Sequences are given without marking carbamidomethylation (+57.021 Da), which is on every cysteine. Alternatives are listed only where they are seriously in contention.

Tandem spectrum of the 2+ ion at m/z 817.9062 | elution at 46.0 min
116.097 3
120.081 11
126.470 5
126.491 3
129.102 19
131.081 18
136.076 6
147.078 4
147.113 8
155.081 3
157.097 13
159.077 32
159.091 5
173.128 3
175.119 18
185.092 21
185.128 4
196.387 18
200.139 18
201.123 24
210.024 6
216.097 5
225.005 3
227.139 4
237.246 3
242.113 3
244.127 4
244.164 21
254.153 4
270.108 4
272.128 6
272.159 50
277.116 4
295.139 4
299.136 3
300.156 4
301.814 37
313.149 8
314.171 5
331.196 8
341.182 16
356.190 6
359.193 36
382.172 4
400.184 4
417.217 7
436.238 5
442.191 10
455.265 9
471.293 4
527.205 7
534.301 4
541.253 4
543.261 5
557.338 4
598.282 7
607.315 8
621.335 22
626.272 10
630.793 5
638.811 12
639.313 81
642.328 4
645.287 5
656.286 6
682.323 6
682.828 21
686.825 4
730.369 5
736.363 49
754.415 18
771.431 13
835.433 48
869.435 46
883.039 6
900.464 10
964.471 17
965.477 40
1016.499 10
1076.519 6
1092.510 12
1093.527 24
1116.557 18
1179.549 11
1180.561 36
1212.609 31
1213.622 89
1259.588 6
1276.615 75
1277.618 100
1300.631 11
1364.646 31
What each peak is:
- 175.119: y1 +R
- 534.301: y4 +VM[+15.9949]L
- 621.335: y5 +S
- 736.363: y6 +D
- 835.433: y7 +V
- 964.471: y8 +E
- 1179.549: y10 +SQ
- 1276.615: y11 +P
- 638.811: y11++
- 682.323: y12++ +S
- 159.077: b2 +SA
- 272.159: b3 +L
- 359.193: b4 +S
- 557.338: y5-CH4SO
- 771.431: y7-CH4SO
- 1212.609: y11-CH4SO
- 1259.588: y11-NH3
- 730.369: y13-NH3++
- 254.153: b3-H2O
- 341.182: b4-H2O
- 131.081: a2
- 244.164: a3
- 331.196: a4
- 295.139: internal PSQ-H2O
- 313.149: internal PSQ
- 400.184: internal SPSQ
- 442.191: internal PSQE
- 656.286: internal PSQEVD
- 1277.618: y11 13C
Possible peptides: {"SALSPSQEVDSVM[+15.9949]LR": "almost certain, 99%"}
Mods: oxidation on M13
Chemical formula: C67H115N19O26S
Theoretical neutral mass: 1633.7981 Da
Precursor mass error: -0.2 ppm
Explained intensity: 44%
Bonds covered: 10 of 14
Species: Sordaria macrospora
Precursor neutral mass: 1633.798 Da
Residues whose order the peaks leave open: S1-A2, S6-Q7, V12-L14

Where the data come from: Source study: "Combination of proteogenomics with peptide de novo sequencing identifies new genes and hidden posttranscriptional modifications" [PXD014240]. Organism: Sordaria macrospora. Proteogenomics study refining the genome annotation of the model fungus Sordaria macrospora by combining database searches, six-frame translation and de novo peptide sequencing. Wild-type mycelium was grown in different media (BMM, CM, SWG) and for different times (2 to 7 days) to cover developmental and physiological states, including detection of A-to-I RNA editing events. Sample conditions: strain: R19027 (wild type); genotype: wild type; genome: PRJNA391581; material: mycelium; time: 7 days; medium: BMM liquid medium; method: trypsin digestion, pH 8. The proteins had been digested by trypsin.